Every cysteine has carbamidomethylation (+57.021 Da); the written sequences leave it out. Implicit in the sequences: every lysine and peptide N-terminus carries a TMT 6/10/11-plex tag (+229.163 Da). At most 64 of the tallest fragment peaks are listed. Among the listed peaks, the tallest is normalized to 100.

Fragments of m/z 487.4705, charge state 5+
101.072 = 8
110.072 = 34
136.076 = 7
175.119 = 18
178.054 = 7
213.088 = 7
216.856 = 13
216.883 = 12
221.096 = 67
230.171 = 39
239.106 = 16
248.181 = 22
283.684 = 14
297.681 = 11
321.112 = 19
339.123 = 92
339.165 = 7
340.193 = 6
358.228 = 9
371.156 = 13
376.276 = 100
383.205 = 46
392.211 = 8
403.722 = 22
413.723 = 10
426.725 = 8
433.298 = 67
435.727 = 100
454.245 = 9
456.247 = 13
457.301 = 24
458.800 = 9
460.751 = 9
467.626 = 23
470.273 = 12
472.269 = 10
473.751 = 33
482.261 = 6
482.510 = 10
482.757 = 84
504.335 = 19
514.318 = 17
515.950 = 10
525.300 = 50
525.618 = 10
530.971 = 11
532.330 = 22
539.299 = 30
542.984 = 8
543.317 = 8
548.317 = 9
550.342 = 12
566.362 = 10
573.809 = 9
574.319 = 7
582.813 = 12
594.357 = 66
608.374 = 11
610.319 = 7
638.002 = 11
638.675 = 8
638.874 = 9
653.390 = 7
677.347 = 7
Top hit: TKEVVCTHCPTGTAGK
How sure: strong, 90%
Mods: only the fixed ones
Error: +1.5 ppm
Cleavages seen: 6 of 15
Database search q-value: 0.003
Protein match: Laminin subunit gamma-1 (Lamc1, F1MAA7)
Neutral mass: 2432.316 Da
Order not shown by the fragments: T1-V4, V5-T7, H8-G12
Annotated peaks: y1 376.276, y2 433.298, cleaved tag 230.171, H immonium 110.072, y3 504.335, b4++ 458.800, b7++ 638.874, b12+++ 610.319

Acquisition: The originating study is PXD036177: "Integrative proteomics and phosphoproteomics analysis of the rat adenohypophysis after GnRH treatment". The sample derives from Rattus norvegicus. The sample: material: adenohypophysis; multiplexed conditions: negative control and GnRH (gonadorelin) treated. For digestion, trypsin was used. Spectra were recorded on Q Exactive HF using HCD fragmentation.